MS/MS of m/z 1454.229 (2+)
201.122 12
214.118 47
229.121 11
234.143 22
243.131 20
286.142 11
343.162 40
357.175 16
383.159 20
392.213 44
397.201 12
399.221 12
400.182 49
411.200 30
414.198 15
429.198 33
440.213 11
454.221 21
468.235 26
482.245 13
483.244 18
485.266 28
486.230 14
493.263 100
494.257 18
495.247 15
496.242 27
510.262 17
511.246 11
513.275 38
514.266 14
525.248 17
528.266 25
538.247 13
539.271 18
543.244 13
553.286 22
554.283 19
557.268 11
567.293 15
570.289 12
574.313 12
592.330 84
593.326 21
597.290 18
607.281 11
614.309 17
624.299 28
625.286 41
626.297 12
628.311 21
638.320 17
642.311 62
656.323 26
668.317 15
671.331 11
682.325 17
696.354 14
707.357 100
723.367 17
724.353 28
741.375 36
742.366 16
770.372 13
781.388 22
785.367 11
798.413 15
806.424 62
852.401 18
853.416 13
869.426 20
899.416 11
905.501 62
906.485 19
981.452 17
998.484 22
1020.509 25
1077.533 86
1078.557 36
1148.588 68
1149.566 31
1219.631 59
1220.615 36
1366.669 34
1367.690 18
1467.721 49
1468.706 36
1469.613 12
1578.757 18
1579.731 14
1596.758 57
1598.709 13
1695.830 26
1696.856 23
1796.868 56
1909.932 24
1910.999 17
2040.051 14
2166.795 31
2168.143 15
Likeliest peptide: NVEGLEVGAEITVETFAAGDVVDVTGTSK
ID confidence: 99%
Also possible: none found
Mods: none | Chemical formula: C125H203N31O48 | Calculated monoisotopic mass: 2906.4397 Da | Bonds covered: 25 of 28 | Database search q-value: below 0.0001 | Species: Streptococcus pneumoniae | Order not fixed by the main ion series: N1-V2, G26-T27, S28-K29
Interpreted peaks: y_2 at 234.143, y_4 at 392.213, y_5 at 493.263, y_6 at 592.330, y_7 at 707.357, y_8 at 806.424, y_9 at 905.501, y_10 at 1020.509, y_11 at 1077.533, y_12 at 1148.588, y_13 at 1219.631, y_14 at 1366.669, y_15 at 1467.721, y_16 at 1596.758, y_17 at 1695.830, y_18 at 1796.868, b_2 at 214.118, b_3 at 343.162, b_4 at 400.182, b_5 at 513.275, b_6 at 642.311, b_7 at 741.375, b_8 at 798.413, b_9 at 869.426, b_10 at 998.484, y_6-H2O at 574.313, y_16-H2O at 1578.757, y_16-NH3 at 1579.731, b_4-NH3 at 383.159, b_5-H2O at 495.247, b_5-NH3 at 496.242, b_6-H2O at 624.299, b_6-NH3 at 625.286, b_7-H2O at 723.367, b_7-NH3 at 724.353, b_8-NH3 at 781.388, b_9-NH3 at 852.401, b_10-NH3 at 981.452, internal TV at 201.122, internal VEG at 286.142, internal EVGA at 357.175, internal VEGL at 399.221, internal EGLE at 429.198

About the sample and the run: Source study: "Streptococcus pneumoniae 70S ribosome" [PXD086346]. Material from Streptococcus pneumoniae TIGR4 was analysed. Recorded for this sample: strain: TIGR4; material: purified 70S ribosome; genotype: wild type; extract: in-gel trypsin digest, three gel slices. Protein cleavage by trypsin. The mass spectrometer used for acquisition was Q Exactive HF.